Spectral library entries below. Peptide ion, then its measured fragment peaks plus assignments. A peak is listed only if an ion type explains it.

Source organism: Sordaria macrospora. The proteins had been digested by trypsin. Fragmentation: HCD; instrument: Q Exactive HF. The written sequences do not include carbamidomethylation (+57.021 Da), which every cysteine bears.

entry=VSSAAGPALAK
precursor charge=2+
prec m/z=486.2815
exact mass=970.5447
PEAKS
72.082; 999 = immonium V
159.114; 447 = a(2)
169.097; 131 = b(2)-18
187.109; 135 = b(2)
218.151; 105 = y(2)
226.120; 128 = int(AGP)
256.132; 106 = b(3)-18
282.182; 159 = int(PAL)
297.157; 140 = int(AAGP)
499.323; 119 = y(5)
556.345; 386 = y(6)
627.382; 152 = y(7)
698.418; 109 = y(8)
785.451; 174 = y(9)
//
Match probability: 99%

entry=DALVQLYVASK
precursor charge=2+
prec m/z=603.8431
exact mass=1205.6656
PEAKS
84.082; 156 = immonium K-17
86.097; 999 = immonium L/I
101.071; 41 = immonium Q
129.103; 505 = y(1)-18
130.086; 56 = y(1)-17
136.076; 387 = immonium Y
147.112; 116 = y(1)
159.077; 256 = a(2)
187.072; 519 = b(2)
228.134; 54 = int(VQ)
234.145; 188 = y(2)
242.150; 144 = int(QL)
272.160; 48 = a(3)
300.155; 466 = b(3)
305.181; 293 = y(3)
341.220; 78 = int(LVQ)
376.225; 59 = int(LYV)
404.250; 69 = y(4)
405.213; 83 = int(QLY)
567.309; 207 = y(5)
680.403; 238 = y(6)
791.434; 135 = y(7)-17
808.462; 280 = y(7)
907.515; 145 = y(8)
//
Match probability: 99%

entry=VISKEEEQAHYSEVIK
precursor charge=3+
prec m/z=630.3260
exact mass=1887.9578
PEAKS
130.087; 398 = y(1)-17
147.113; 500 = y(1)
185.165; 999 = a(2)
198.124; 66 = int(SK-18)
213.159; 251 = b(2)
216.135; 292 = int(SK)
260.197; 255 = y(2)
359.263; 62 = y(3)
575.341; 62 = y(5)
731.341; 56 = y(12)^2
738.406; 211 = y(6)
815.395; 50 = b(14)^2
838.913; 66 = y(14)^2
875.449; 73 = y(7)
943.478; 40 = b(8)
946.494; 73 = y(8)
1074.548; 70 = y(9)
1332.642; 73 = y(11)
//
Match probability: 99%

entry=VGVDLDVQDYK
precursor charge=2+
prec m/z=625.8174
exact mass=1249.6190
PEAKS
101.071; 96 = immonium Q
129.102; 999 = a(2)
130.086; 203 = y(1)-17
136.076; 319 = immonium Y
147.113; 403 = y(1)
157.097; 557 = b(2)
187.109; 64 = int(VD-28)
200.139; 95 = int(VQ-28)
201.124; 204 = int(DL-28)
215.102; 88 = int(VD)
228.135; 75 = int(VQ)
229.119; 243 = int(DL)
244.093; 126 = int(QD)
256.166; 112 = b(3)
272.124; 331 = int(GVD)
310.176; 644 = y(2)
343.162; 247 = int(DVQ)
344.145; 344 = int(DLD)
371.194; 190 = b(4)
385.207; 68 = int(GVDL)
425.203; 322 = y(3)
443.213; 235 = int(VDLD)
458.185; 84 = int(DVQD)
535.251; 102 = y(4)-18
536.241; 99 = y(4)-17
553.260; 359 = y(4)
599.303; 75 = b(6)
616.809; 58 = precursor-18^2
652.331; 509 = y(5)
767.361; 668 = y(6)
880.442; 470 = y(7)
995.469; 944 = y(8)
1151.554; 283 = y(10)
//
Match probability: 99%

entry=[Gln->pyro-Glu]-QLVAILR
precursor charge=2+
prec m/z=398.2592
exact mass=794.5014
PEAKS
72.082; 999 = immonium V
86.097; 218 = immonium L/I
143.118; 65 = int(VA-28)
157.133; 65 = int(AI-28)
171.114; 28 = int(VA)
175.119; 344 = y(1)
185.129; 35 = int(AI)
197.129; 223 = a(2)
225.124; 68 = b(2)
271.178; 150 = y(2)-17
288.204; 461 = y(2)
296.196; 105 = a(3)
324.193; 253 = b(3)
395.233; 24 = b(4)
401.287; 321 = y(3)
472.325; 578 = y(4)
571.394; 76 = y(5)
//
Match probability: 98%